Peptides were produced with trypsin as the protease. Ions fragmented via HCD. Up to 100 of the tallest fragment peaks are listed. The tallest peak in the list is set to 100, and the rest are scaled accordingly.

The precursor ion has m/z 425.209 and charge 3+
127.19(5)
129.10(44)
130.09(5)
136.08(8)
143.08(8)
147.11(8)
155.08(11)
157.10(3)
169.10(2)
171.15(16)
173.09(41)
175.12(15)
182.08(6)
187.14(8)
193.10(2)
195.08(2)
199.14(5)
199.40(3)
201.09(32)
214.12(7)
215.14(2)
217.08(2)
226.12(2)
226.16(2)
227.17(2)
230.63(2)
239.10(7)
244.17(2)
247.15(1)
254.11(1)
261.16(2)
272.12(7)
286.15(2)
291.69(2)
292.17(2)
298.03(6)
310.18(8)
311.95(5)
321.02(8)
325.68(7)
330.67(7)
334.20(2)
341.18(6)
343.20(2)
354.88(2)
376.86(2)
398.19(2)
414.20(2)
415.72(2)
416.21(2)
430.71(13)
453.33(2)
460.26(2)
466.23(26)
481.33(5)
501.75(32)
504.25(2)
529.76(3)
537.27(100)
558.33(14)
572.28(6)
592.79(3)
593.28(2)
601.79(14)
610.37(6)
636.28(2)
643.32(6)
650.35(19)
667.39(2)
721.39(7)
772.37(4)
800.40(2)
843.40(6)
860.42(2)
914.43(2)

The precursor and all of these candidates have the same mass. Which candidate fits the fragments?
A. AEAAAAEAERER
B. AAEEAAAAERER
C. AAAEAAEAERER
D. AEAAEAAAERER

A: AEAAAAEAERER. b and y ions matched to peaks: 13 for A, 8 for B, 11 for C and 10 for D.

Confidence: 99%
Fragment matches: 143.08 [internal-AA]; 173.09 [a2]; 175.12 [y1]; 201.09 [b2]; 214.12 [internal-AAA]; 230.63 [y3^2+]; 254.11 [b3-H2O]; 272.12 [b3]; 286.15 [y2-H2O]; 330.67 [y5^2+]; 414.20 [b5]; 430.71 [y7^2+]; 460.26 [y3]; 466.23 [y8^2+]; 501.75 [y9^2+]; 537.27 [y10^2+]; 572.28 [y4-NH3]; 592.79 [y11-H2O^2+]; 593.28 [y11-NH3^2+]; 601.79 [y11^2+]; 643.32 [y5-NH3]; 843.40 [y7-NH3]; 860.42 [y7]; 914.43 [y8-NH3]